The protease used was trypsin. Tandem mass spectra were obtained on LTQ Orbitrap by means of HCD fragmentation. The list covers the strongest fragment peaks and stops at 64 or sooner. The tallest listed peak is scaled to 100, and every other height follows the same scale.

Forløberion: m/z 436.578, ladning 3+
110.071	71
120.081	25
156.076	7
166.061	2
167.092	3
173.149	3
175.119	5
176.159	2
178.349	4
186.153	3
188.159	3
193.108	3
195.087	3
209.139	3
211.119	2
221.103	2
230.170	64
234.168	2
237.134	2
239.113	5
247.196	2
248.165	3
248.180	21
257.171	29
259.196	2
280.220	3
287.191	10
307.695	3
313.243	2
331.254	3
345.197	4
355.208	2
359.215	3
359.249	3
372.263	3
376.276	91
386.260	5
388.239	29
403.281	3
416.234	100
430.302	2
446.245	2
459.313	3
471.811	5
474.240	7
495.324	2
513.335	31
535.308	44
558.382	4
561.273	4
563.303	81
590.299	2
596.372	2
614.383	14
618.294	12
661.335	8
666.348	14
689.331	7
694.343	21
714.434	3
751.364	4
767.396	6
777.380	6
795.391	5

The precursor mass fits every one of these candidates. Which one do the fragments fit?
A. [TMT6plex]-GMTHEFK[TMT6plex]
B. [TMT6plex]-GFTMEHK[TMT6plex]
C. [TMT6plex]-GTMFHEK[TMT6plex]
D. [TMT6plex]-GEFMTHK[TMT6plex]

D, which is [TMT6plex]-GEFMTHK[TMT6plex].

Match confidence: near certain, 99%
Matched peaks: y1+ 376.276 | y2+ 513.335 | y2++ 257.171 | y3+ 614.383 | y3++ 307.695 | b1+ 287.191 | b2+ 416.234 | b3+ 563.303 | b4+ 694.343 | b5+ 795.391 | y1-NH3+ 359.249 | y2-H2O+ 495.324 | y3-H2O+ 596.372 | b5-H2O+ 777.380 | a1+ 259.196 | a2+ 388.239 | a3+ 535.308 | a4+ 666.348 | a5+ 767.396 | int TH-CO 211.119 | int TH-H2O 221.103 | int TH 239.113 | imm(H) 110.071 | imm(F) 120.081 | intact tag 230.170